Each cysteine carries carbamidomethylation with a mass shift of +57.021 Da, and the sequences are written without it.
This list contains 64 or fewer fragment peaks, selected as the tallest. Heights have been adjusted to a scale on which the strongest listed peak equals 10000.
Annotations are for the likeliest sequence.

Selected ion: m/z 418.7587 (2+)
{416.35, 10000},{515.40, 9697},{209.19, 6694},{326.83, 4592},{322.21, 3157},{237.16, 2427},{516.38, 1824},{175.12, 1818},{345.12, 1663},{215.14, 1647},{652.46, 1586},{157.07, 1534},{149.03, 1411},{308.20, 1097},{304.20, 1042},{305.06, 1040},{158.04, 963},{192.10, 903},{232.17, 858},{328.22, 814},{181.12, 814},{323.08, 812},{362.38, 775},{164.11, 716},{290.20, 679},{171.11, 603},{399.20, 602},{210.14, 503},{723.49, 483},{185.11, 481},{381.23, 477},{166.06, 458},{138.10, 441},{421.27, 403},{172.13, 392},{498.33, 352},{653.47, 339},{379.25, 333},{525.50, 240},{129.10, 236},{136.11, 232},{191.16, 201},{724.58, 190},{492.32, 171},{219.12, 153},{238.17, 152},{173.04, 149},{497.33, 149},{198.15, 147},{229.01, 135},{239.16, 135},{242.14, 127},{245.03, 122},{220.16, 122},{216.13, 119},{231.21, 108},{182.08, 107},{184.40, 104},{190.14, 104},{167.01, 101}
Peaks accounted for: y4 at 416.35 | y5 at 515.40 | y6^2 at 326.83 | b3 at 322.21 | y5 M+1 at 516.38 | y1 at 175.12 | y3 at 345.12 | y2-17 at 215.14 | y6 at 652.46 | a2 or y1-18 at 157.07 | b3-18 at 304.20 | y2 at 232.17 | y3-17 at 328.22 | y7^2 at 362.38 | y4-17 at 399.20 | y7 at 723.49 | b2 at 185.11 | b4 at 421.27 | y5-17 at 498.33 | y6 M+1 at 653.47 | y7 M+1 at 724.58 | b5 at 492.32
Match: LAHVAIGR
Probability correct: 99%
PTMs: none; Chemical formula: C37H65N13O9; Monoisotopic mass: 835.5028 Da; Matched intensity: 65%; Bonds covered: 7 of 7; Neutral mass: 835.503 Da; Stretches of unproven order: none

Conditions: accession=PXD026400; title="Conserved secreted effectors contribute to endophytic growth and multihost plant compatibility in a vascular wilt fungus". Sample: Fusarium oxysporum f. sp. lycopersici 4287. The study looks for fungal effectors (Early Root Compatibility effectors) that Fusarium oxysporum secretes during early growth on host and non-host plant roots. Secreted proteins were profiled by LC-MS/MS from apoplastic fluid of infected tomato roots or from fungal culture filtrate. Only one run, likely a culture filtrate sample, is included here. Apoplastic fluid or culture filtrate concentrated on 3 kDa cutoff Amicon columns, separated by SDS-PAGE, gel pieces excised and in-gel trypsin digested; LC-MS/MS on LTQ Orbitrap Elite. Experimental condition: strain: 4287; extract: secreted proteins, 3 kDa cutoff concentrate, in-gel trypsin digest. The sample was digested using trypsin. The mass spectrometer was LTQ Orbitrap Elite. Fragments were measured at unit resolution, so match them within 0.5 m/z.